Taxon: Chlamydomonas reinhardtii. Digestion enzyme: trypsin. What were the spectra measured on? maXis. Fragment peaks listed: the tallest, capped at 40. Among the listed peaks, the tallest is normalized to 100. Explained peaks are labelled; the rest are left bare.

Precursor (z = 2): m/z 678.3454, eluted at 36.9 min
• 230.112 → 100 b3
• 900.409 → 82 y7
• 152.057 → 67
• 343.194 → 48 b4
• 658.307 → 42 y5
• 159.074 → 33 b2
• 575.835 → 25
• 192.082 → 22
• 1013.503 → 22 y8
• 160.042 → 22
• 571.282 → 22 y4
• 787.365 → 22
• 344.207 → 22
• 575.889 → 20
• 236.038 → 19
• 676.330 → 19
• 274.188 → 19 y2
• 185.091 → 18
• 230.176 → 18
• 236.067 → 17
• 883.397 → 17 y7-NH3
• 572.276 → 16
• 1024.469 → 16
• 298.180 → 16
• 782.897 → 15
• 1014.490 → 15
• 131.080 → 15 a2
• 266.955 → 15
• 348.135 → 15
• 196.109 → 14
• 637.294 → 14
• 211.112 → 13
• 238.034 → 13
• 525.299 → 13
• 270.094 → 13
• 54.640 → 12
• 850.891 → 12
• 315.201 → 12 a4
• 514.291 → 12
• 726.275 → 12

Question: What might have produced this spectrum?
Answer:
- SAALINQSC(+57.02)HVR 0.99

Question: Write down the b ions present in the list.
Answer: b2, b3 and b4.

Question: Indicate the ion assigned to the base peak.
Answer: The ion observed at m/z 230.112 is b3. It represents the first 3 residues (SAA), charge 1+.